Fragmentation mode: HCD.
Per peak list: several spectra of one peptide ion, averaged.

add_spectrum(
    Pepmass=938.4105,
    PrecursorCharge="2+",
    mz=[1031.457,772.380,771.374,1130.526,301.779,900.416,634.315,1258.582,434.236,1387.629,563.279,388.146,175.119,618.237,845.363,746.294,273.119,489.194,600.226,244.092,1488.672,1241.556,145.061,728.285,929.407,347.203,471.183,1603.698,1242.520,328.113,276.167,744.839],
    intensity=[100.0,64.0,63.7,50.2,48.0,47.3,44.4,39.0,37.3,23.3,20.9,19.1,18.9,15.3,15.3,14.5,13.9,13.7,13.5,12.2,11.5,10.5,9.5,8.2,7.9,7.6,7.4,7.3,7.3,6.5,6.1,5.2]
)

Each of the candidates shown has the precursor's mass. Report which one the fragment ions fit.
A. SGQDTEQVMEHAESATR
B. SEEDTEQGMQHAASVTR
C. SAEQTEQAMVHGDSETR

SGQDTEQVMEHAESATR, labeled A. b and y ion matches: 22 for A, 2 for B and 5 for C.

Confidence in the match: almost certain
Annotation:
- 1031.457: y9
- 772.380: y7 13C
- 771.374: y7
- 1130.526: y10
- 900.416: y8
- 634.315: y6
- 1258.582: y11
- 434.236: y4
- 1387.629: y12
- 563.279: y5
- 388.146: b4
- 175.119: y1
- 618.237: b6
- 845.363: b8
- 746.294: b7
- 273.119: b3
- 489.194: b5
- 600.226: b6-H2O
- 244.092: internal QD
- 1488.672: y13
- 1241.556: y11-NH3
- 145.061: b2
- 728.285: b7-H2O
- 929.407: parent-H2O 2+
- 347.203: y3
- 471.183: b5-H2O
- 1603.698: y14
- 276.167: y2
- 744.839: y13 2+